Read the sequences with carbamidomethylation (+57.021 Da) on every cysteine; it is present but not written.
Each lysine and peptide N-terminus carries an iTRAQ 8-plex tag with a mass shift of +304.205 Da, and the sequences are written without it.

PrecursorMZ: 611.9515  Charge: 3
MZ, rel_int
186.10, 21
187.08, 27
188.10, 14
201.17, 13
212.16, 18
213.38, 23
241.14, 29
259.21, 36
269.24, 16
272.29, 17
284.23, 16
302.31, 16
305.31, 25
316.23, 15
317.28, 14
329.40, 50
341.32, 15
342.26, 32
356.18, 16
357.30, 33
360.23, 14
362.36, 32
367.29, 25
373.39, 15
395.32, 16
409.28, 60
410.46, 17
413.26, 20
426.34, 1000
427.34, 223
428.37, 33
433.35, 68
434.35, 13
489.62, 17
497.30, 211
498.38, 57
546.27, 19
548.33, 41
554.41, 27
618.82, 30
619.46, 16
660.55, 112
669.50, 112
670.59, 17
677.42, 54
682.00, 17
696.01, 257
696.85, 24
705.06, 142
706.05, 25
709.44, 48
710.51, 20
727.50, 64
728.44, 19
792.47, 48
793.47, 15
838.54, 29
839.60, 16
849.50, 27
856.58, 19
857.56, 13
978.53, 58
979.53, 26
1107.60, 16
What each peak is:
y3 +GPR: 329.40
y4 +P: 426.34
y5 +A: 497.30
y7 +ET: 727.50
b1 +G: 362.36
b2 +A: 433.35
b3 +D: 548.33
b4 +E: 677.42
b5 +D: 792.47
b6 +G: 849.50
b7 +E: 978.53
b8 +E: 1107.60
b8²⁺: 554.41
b9²⁺ +E: 618.82
b10²⁺ +T: 669.50
b11²⁺ +A: 705.06
y4-NH3: 409.28
y7-H2O: 709.44
y8-H2O: 838.54
b10-H2O²⁺: 660.55
b11-H2O²⁺: 696.01
y4-NH3 isotope: 410.46
y4 isotope: 427.34
b2 isotope: 434.35
y5 isotope: 498.38
y7-H2O isotope: 710.51
y7 isotope: 728.44
b5 isotope: 793.47
y8-H2O isotope: 839.60
b7 isotope: 979.53
Possible peptides: {"GADEDGEEETAPGPR": "almost certain"}
Modifications: only the fixed ones
Chemical formula: C67[13C]7H116N21[15N]O32
Precursor mass error: -0.2 ppm
Intensity explained: 81%
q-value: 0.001
From protein: Protein tweety homolog (Ttyh3, A0A0G2K0W3)
Residues: 418-432
Neutral mass: 1832.833 Da

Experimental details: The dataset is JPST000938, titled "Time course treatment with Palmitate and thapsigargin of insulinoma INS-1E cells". The specimen is from Rattus rattus. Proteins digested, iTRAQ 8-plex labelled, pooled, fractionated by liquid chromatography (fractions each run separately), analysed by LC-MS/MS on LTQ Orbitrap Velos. The sample: material: INS-1E insulinoma cells; strain: INS-1E. The proteins underwent trypsin digestion. Mass spectrometer: LTQ Orbitrap Velos. Fragmentation method: CID. Fragment tolerance: 0.5 m/z.